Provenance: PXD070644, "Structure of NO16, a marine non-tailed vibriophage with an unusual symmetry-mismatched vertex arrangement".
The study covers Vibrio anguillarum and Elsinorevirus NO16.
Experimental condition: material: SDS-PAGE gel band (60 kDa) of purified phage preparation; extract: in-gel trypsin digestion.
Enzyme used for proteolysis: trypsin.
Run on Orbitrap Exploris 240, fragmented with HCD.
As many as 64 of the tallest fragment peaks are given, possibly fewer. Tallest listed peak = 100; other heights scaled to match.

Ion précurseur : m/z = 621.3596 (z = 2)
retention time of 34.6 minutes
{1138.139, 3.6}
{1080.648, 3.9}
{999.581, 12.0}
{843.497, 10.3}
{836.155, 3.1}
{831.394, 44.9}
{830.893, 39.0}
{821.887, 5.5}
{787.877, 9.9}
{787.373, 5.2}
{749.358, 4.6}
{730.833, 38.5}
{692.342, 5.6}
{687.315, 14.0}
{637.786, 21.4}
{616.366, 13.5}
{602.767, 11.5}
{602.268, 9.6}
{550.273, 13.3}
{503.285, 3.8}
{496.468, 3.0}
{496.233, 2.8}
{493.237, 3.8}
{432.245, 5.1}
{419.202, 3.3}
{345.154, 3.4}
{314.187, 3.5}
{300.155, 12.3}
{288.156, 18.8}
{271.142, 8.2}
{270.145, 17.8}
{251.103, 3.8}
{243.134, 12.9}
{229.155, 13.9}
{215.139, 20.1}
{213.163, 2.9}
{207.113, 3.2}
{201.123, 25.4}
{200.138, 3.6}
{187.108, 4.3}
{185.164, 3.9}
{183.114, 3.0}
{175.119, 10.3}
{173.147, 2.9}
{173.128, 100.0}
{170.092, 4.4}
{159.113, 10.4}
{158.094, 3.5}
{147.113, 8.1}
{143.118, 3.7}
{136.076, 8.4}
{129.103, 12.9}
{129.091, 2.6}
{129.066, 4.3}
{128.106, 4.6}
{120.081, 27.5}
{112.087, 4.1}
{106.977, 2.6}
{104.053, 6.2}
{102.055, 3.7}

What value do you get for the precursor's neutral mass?
The neutral mass is 1240.705 Da, from (m/z − 1.00728) × 2.

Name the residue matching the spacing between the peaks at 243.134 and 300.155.
Measured gap 57.021 versus residue mass 57.021: a match to glycine (G).

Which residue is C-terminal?
Residue: lysine (K).

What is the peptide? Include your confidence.
1) LEGVNILADAVK (high)

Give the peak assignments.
{"a_2": 215.139, "y_2-NH3": 229.155, "y_6": 616.366, "y_1-H2O": 129.103, "b_2": 243.134, "b_3": 300.155, "y_10": 999.581, "y_8": 843.497, "y_1": 147.113, "y_4": 432.245, "y_5": 503.285, "Imm-E": 102.055, "b_5-NH3": 496.233}

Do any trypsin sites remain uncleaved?
There are none.

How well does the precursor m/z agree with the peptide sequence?
The theoretical m/z is 621.3586, which gives an error of +1.6 ppm.

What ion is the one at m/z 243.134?
The peak at m/z 243.134 belongs to b_2, i.e. the first 2 residues (LE), charge 1+.

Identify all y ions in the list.
y1, y4, y5, y6, y8 and y10.